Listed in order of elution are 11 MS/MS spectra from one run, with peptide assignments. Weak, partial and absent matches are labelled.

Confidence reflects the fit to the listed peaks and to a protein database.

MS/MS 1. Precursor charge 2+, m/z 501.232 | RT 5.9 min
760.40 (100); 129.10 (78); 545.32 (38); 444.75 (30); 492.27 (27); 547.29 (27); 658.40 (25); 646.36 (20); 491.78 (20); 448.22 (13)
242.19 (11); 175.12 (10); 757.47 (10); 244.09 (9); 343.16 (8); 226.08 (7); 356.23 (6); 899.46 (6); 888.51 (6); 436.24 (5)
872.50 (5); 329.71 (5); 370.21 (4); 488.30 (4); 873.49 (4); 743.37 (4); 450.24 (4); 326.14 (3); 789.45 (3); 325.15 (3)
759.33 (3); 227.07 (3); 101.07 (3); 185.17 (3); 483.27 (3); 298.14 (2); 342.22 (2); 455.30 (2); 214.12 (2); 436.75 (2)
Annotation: 175.12: y1; 759.33: y7
Peptide: IEGDGEEPR - fairly high
Formula: C40H64N12O18
Backbone bonds with an ion: 2 of 8
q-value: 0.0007
Taxon: Acididesulfobacillus acetoxydans
Probably co-isolated: IKNVVSGER/2 at m/z 501.30, with 242.19: b2; 356.23: b3; 448.22: y4; 547.29: y5; 646.36: y6; 760.40: y7

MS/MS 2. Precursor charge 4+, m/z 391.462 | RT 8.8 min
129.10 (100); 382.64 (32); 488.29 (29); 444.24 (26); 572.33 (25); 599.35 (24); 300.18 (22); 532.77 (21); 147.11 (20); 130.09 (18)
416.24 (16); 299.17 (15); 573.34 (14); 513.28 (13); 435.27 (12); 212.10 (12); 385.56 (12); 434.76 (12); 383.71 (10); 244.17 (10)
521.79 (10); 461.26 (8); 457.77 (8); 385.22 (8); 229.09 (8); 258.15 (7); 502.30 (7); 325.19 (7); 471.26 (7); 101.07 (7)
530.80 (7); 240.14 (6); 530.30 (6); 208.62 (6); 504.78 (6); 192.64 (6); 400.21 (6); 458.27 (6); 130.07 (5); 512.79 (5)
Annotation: 147.11: y1; 244.17: y2; 532.77: y9^2+; 299.17: b3; 129.10: y1-H2O; 130.09: y1-NH3; 101.07: Imm-Q
Peptide: LGQISPEEAEKHPK - fairly high
Formula: C68H111N19O23
Backbone bonds with an ion: 4 of 13
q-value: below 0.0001
Taxon: Acididesulfobacillus acetoxydans
Probably co-isolated: RTWKPNLQK/3 at m/z 390.90, with 258.15: b2; 444.24: b3; 502.30: y4; 572.33: b4; 599.35: y5

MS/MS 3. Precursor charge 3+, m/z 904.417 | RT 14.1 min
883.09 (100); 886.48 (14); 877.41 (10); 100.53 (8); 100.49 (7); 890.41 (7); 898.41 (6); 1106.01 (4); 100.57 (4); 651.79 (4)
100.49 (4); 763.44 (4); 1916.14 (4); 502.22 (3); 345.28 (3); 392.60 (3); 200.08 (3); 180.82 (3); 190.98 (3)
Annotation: 502.22: b4; 651.79: b11^2+; 898.41: precursor-H2O^3+
Peptide: SREEM(+15.99)PARAEEAHHAEEEGINFR - low

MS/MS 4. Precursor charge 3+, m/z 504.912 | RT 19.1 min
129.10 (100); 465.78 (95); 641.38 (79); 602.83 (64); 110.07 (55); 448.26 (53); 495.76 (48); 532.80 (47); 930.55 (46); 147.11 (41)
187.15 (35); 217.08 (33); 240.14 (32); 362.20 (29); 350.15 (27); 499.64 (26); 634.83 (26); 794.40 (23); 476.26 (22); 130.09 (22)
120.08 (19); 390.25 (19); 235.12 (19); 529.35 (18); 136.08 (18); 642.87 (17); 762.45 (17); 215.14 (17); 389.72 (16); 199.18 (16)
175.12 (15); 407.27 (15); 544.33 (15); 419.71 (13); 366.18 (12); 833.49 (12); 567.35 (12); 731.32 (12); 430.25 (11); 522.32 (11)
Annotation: 175.12: y1; 362.20: y6^2+; 419.71: y7^2+; 476.26: y8^2+; 532.80: y9^2+; 634.83: y11^2+; 602.83: y11-CH4SO^2+; 217.08: a2; 136.08: Imm-Y
Peptide: DEGM(+15.99)LIDATYGRR - high
Formula: C62H101N19O23S
Backbone bonds with an ion: 6 of 12
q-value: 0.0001
Taxon: Acididesulfobacillus acetoxydans
Probably co-isolated: EKITIPASKVPGFK/3 at m/z 505.64, with 147.11: y1; 448.26: y4; 762.45: y7; 833.49: y8; 930.55: y9

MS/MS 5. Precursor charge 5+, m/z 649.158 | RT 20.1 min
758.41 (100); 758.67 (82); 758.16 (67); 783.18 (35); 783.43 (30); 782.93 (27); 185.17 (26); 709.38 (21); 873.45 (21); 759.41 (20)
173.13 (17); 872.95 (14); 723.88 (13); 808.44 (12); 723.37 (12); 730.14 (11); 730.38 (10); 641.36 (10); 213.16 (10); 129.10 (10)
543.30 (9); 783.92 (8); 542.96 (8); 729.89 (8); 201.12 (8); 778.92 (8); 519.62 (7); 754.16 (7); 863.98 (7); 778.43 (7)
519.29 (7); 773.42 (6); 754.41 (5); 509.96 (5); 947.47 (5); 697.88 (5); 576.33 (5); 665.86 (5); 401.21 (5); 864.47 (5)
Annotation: 665.86: y12^2+; 709.38: y13^2+; 808.44: y15^2+; 213.16: b2; 778.43: b14^2+; 519.29: b14^3+; 542.96: b15^3+; 641.36: y6-NH3; 185.17: a2; 519.62: b14^3+ iso1; 543.30: b15^3+ iso1
Peptide: IVLEAEEGRRPAPHAVVSTAQTDRADILAR - low

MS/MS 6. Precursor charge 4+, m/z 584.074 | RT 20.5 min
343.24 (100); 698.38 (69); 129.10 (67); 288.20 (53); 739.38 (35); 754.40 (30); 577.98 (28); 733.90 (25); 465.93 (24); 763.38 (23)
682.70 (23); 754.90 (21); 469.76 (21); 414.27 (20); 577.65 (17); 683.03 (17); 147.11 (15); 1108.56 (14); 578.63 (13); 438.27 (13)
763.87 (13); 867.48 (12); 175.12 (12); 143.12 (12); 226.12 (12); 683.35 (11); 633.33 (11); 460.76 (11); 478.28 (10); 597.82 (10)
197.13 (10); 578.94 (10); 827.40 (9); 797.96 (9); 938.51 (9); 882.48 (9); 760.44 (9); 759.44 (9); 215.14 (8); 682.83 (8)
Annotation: 175.12: y1; 288.20: y2; 698.38: y12^2+; 465.93: y12^3+; 733.90: y13^2+; 797.96: y14^2+; 739.38: b7; 867.48: b8; 938.51: b9; 469.76: b9^2+; 633.33: b12^2+; 682.70: b19^3+; 460.76: b9-H2O^2+
Peptide: ERAPEGVKAPETGLPERLDLR - fairly high
Formula: C100H169N31O33
Backbone bonds with an ion: 6 of 20
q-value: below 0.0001
Taxon: Acididesulfobacillus acetoxydans

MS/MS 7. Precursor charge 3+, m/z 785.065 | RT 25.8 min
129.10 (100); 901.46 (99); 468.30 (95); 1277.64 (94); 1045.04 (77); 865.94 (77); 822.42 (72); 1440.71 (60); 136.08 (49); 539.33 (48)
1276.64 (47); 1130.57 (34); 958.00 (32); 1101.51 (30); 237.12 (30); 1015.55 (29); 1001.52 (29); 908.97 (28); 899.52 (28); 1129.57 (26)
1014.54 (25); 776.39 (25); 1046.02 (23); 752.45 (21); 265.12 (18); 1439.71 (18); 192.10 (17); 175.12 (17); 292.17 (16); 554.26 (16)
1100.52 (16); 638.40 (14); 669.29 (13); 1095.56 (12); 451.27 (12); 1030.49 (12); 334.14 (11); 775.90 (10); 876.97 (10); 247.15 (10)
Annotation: 175.12: y1; 822.42: y15^2+; 865.94: y16^2+; 901.46: y17^2+; 958.00: y18^2+; 1001.52: y19^2+; 1045.04: y20^2+; 1095.56: y21^2+; 265.12: b2; 1129.57: y10-NH3; 334.14: b3-H2O; 237.12: a2; 136.08: Imm-Y; 1130.57: y10-NH3 iso1
Peptide: YTSSLASPAELSQRPMGTGPFR - fairly high
Formula: C102H161N29O33S
Backbone bonds with an ion: 8 of 21
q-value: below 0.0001
Taxon: Acididesulfobacillus acetoxydans
Probably co-isolated: KYFDDFNVAPPVR/2 at m/z 784.40, with 292.17: b2; 468.30: y4; 539.33: y5; 554.26: b4; 638.40: y6; 669.29: b5; 752.45: y7; 899.52: y8; 1014.54: y9; 1100.52: b9; 1276.64: y11; 1439.71: y12

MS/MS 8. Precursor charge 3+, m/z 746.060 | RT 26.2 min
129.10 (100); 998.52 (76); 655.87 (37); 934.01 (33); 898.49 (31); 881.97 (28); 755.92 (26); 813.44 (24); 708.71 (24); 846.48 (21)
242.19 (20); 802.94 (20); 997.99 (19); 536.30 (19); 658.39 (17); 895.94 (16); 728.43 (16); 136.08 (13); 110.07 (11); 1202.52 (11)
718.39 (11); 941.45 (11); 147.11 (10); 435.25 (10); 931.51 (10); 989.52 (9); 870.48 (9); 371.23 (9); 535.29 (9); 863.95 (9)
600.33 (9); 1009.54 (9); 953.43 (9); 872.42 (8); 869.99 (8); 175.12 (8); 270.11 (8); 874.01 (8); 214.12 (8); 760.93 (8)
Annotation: 147.11: y1; 1009.54: y9; 941.45: y16^2+; 997.99: y17^2+; 242.19: b2; 658.39: b6; 129.10: y1-H2O; 136.08: Imm-Y
Peptide: LKLSSEYYDKALDETVAYK - low

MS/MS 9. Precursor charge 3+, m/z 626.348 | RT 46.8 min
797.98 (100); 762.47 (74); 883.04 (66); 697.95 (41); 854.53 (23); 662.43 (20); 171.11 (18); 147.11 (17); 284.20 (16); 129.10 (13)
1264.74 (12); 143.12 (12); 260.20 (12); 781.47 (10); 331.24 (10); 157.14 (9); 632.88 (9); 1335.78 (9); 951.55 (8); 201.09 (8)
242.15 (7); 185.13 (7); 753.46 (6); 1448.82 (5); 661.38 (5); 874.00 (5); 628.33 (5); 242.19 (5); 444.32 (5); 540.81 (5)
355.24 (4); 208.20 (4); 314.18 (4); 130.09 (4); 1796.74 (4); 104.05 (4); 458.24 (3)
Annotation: 147.11: y1; 260.20: y2; 781.47: y7; 171.11: b2; 628.33: b6; 129.10: y1-H2O; 130.09: y1-NH3; 242.19: y2-H2O; 143.12: a2
Peptide: AVQDLTPSNAVGFIFGLK - fairly high
Formula: C87H137N21O25
Backbone bonds with an ion: 5 of 17
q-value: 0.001
Taxon: Acididesulfobacillus acetoxydans
Probably co-isolated: LGLAEAAESLRPLLIALK/3 at m/z 626.72, with 284.20: b3; 331.24: y3; 355.24: b4; 444.32: y4

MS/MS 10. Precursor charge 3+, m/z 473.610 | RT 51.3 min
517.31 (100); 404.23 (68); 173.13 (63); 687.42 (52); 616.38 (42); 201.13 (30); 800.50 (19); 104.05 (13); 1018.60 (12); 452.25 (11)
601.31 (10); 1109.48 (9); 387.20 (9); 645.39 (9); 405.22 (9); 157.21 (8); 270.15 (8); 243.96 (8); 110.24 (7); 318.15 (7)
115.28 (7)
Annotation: 404.23: y3; 517.31: y4; 616.38: y5; 687.42: y6; 800.50: y7; 201.13: b2; 387.20: y3-NH3; 601.31: b6-H2O; 173.13: a2; 104.05: Imm-M
Peptide: SLVTSMLAVLTQR - high
Formula: C61H111N17O19S
Backbone bonds with an ion: 6 of 12
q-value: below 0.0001

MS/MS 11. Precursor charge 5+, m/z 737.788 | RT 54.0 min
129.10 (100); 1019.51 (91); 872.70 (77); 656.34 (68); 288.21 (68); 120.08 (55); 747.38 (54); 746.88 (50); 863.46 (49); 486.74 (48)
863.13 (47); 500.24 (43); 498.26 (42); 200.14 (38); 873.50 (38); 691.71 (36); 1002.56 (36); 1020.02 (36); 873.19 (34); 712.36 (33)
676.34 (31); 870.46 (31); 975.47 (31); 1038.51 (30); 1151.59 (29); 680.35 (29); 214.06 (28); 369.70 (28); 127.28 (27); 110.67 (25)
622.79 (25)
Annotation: 288.21: y2; 1002.56: y9; 746.88: y13^2+; 498.26: y13^3+; 1019.51: y18^2+; 863.13: y23^3+; 200.14: b2; 676.34: b6; 500.24: b8^2+; 120.08: Imm-F; 747.38: y13^2+ iso1
Peptide: AKFEEAWHVPLNPKPGFMIPDMFEAAISKDLR - fairly high
Formula: C171H258N42O45S2
Backbone bonds with an ion: 8 of 31
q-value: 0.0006
Taxon: Acididesulfobacillus acetoxydans

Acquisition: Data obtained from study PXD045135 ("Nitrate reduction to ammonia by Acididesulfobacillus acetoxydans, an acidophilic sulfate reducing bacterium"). The sample derives from Acididesulfobacillus acetoxydans. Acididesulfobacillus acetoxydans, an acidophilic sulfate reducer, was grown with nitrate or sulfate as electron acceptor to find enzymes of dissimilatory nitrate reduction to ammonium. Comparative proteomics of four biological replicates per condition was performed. The sample: strain: DSM 29876; material: cells; medium: anoxic basal medium with glycerol and yeast extract; time: mid-exponential phase; treatment: nitrate as electron acceptor (20 mM nitrate). The enzyme used for digestion was trypsin. Precursors were fragmented using HCD; instrument: Orbitrap Exploris 480.